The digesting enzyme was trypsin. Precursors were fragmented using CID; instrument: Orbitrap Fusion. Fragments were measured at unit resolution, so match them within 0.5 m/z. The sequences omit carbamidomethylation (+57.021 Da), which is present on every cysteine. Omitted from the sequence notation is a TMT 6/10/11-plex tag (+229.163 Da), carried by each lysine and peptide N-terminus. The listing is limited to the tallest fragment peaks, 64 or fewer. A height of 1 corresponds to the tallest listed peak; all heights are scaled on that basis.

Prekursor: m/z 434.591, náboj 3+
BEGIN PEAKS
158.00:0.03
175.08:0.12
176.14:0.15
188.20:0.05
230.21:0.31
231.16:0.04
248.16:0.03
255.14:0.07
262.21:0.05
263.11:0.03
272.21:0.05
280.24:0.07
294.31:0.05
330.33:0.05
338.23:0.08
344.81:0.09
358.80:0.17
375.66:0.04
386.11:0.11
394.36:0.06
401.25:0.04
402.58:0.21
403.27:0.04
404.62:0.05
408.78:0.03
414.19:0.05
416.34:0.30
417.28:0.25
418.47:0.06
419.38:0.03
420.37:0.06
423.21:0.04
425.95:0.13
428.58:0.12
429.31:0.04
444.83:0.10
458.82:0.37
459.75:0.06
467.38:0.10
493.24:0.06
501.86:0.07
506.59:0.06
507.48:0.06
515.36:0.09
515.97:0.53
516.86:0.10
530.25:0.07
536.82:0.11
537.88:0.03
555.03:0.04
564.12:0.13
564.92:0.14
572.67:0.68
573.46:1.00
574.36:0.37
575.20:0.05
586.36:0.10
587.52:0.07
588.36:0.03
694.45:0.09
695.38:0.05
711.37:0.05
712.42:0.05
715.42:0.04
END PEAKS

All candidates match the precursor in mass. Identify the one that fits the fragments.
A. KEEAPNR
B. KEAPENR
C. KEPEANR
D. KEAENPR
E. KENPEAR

D
A count of matched b and y ions gives 11 for A, 11 for B, 8 for C, 13 for D and 9 for E.

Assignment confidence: high
Explained peaks: [(175.08, "y1"), (272.21, "y2"), (386.11, "y3"), (428.58, "p-H2O^3+"), (458.82, "b4^2+"), (515.36, "y4"), (515.97, "b5^2+"), (586.36, "y5"), (715.42, "y6")]